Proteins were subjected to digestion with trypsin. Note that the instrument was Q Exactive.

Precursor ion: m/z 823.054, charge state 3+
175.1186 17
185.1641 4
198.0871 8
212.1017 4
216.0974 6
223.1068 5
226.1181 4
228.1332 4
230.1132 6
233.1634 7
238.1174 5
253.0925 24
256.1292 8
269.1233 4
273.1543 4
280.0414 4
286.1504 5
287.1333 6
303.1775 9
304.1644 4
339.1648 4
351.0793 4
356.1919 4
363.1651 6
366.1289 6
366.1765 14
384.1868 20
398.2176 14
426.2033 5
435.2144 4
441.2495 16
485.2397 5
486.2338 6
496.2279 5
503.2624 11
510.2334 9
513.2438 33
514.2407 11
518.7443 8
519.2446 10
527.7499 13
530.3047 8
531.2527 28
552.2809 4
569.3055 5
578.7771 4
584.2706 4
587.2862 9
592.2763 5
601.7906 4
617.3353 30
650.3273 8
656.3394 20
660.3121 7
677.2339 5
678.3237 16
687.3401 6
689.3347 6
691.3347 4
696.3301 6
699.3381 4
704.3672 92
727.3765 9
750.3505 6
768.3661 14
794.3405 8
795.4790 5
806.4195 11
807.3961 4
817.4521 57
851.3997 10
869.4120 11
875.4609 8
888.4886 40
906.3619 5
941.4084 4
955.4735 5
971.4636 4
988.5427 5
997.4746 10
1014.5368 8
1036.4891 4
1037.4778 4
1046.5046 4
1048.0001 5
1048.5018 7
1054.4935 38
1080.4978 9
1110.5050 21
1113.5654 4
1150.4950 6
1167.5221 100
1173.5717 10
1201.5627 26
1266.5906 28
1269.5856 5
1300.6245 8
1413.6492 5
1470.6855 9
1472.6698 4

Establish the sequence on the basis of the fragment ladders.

The precursor is at m/z 823.054, its charge is 3+, and its neutral mass is 2466.140 Da.

From the C-terminus, the y series, with water plus one proton (19.018) as its origin:
y1 175.1186: +156.1008 = R
y2 303.1775: +128.0589 = Q
y4 530.3047: +227.1272 = tentatively A + R, or L/I + N, or Q + V, order unknown
y5 617.3353: +87.0306 = S
y6 704.3672: +87.0319 = S
y7 817.4521: +113.0849 = L/I
y8 888.4886: +71.0365 = A
y9 1110.5050: +222.0164 = C(+119.00)
y10 1167.5221: +57.0171 = G
y11 1266.5906: +99.0685 = V
y12 1413.6492: +147.0586 = F
y13 1470.6855: +57.0363 = G
Between the last y ion and the whole peptide (MH+): 996.46 = a gap that this step does not resolve

b series, N-terminal residue first, counted from a proton (1.007):
b? 398.2176: +397.2103 = a gap that this step does not resolve
b? 513.2438: +115.0262 = D
b? 768.3661: +255.1223 = a gap that this step does not resolve
b? 869.4120: +101.0459 = T
b? 997.4746: +128.0626 = Q
b? 1054.4935: +57.0189 = G
b? 1201.5627: +147.0692 = F
b? 1300.6245: +99.0618 = V

Combined: [gap 397.2103]D[gap 255.1223]TQGFVGC[Cysteinyl]ALSS[gap 227.1272]QR. These steps give only the mass of each gap. L = Leu or Ile.

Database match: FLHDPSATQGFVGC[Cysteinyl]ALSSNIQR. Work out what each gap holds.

397.2103 Da is FLH, whose residues add up to 397.211.
255.1223 Da is PSA, whose residues add up to 255.122.
227.1272 Da is NI, whose residues add up to 227.127.
Peptide mass: 2466.142 Da (calculated).

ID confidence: probable, 90%
Fragment assignments:
175.1186 → y1
212.1017 → internal TQ-18
228.1332 → internal NI
230.1132 → internal TQ
233.1634 → a2
238.1174 → internal PSA-18
253.0925 → internal HD
256.1292 → internal PSA
269.1233 → internal TQG-18
280.0414 → internal GC[Cysteinyl]
286.1504 → y2-17
287.1333 → internal TQG
303.1775 → y2
304.1644 → internal GFV
351.0793 → internal GC[Cysteinyl]A
356.1919 → internal NIQ
366.1765 → internal LHD
398.2176 → b3
426.2033 → b8-18^2+
435.2144 → b8^2+
513.2438 → b4
518.7443 → b10-18^2+
519.2446 → b10-18^2+ iso1
527.7499 → b10^2+
530.3047 → y4
584.2706 → y10^2+
617.3353 → y5
687.3401 → y6-17
704.3672 → y6
750.3505 → b7-18
768.3661 → b7
817.4521 → y7
851.3997 → b8-18
869.4120 → b8
888.4886 → y8
997.4746 → b9
1036.4891 → b10-18
1054.4935 → b10
1110.5050 → y9
1150.4950 → y10-17
1167.5221 → y10
1173.5717 → a11
1201.5627 → b11
1266.5906 → y11
1300.6245 → b12
1413.6492 → y12
1470.6855 → y13